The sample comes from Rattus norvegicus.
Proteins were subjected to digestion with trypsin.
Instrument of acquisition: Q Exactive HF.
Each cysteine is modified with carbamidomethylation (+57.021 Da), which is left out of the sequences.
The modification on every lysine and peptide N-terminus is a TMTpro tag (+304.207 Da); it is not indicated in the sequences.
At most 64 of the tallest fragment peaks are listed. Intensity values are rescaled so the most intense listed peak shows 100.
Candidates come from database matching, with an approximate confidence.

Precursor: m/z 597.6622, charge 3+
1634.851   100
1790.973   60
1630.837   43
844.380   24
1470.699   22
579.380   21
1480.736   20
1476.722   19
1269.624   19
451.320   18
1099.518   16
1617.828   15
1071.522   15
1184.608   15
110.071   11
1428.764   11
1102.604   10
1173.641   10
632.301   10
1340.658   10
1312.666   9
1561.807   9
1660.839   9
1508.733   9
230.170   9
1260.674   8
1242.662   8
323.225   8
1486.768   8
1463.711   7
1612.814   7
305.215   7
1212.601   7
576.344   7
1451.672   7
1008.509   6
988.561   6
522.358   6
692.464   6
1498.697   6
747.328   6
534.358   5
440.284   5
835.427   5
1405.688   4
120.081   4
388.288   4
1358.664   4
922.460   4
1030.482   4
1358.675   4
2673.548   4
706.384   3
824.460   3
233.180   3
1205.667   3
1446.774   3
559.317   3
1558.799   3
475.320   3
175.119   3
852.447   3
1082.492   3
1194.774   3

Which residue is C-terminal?
Lysine, written K.

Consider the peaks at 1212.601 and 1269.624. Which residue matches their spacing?
The difference is 57.023, which corresponds to glycine (G), residue mass 57.021.

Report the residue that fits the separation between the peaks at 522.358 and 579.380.
Subtraction gives 57.022, which matches the residue mass of glycine (G) (57.021).

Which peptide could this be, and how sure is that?
RDFESCLGAK [99%]

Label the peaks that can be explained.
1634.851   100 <unassigned>
1790.973   60 <precursor>
1630.837   43 <unassigned>
844.380   24 <unassigned>
1470.699   22 <unassigned>
579.380   21 <y3>
1480.736   20 <unassigned>
1476.722   19 <unassigned>
1269.624   19 <b8>
451.320   18 <y1>
1099.518   16 <b6>
1617.828   15 <unassigned>
1071.522   15 <a6>
1184.608   15 <a7>
110.071   11 <unassigned>
1428.764   11 <unassigned>
1102.604   10 <unassigned>
1173.641   10 <unassigned>
632.301   10 <unassigned>
1340.658   10 <b9>
1312.666   9 <y9-H2O>
1561.807   9 <unassigned>
1660.839   9 <unassigned>
1508.733   9 <unassigned>
230.170   9 <unassigned>
1260.674   8 <unassigned>
1242.662   8 <unassigned>
323.225   8 <unassigned>
1486.768   8 <unassigned>
1463.711   7 <unassigned>
1612.814   7 <unassigned>
305.215   7 <whole tag>
1212.601   7 <b7>
576.344   7 <b2>
1451.672   7 <unassigned>
1008.509   6 <unassigned>
988.561   6 <unassigned>
522.358   6 <y2>
692.464   6 <y4>
1498.697   6 <unassigned>
747.328   6 <unassigned>
534.358   5 <unassigned>
440.284   5 <unassigned>
835.427   5 <b4-NH3>
1405.688   4 <unassigned>
120.081   4 <imm F>
388.288   4 <unassigned>
1358.664   4 <unassigned>
922.460   4 <b5-NH3>
1030.482   4 <unassigned>
1358.675   4 <unassigned>
2673.548   4 <unassigned>
706.384   3 <b3-NH3>
824.460   3 <a4>
233.180   3 <unassigned>
1205.667   3 <unassigned>
1446.774   3 <unassigned>
559.317   3 <b2-NH3>
1558.799   3 <unassigned>
475.320   3 <unassigned>
175.119   3 <unassigned>
852.447   3 <b4>
1082.492   3 <b6-NH3>
1194.774   3 <unassigned>

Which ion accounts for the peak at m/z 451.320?
The peak at m/z 451.320 is the ion y1, which here means the last residue (K), charge 1+.

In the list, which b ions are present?
b2, b4, b6, b7, b8 and b9.

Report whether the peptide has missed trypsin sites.
1: after R1.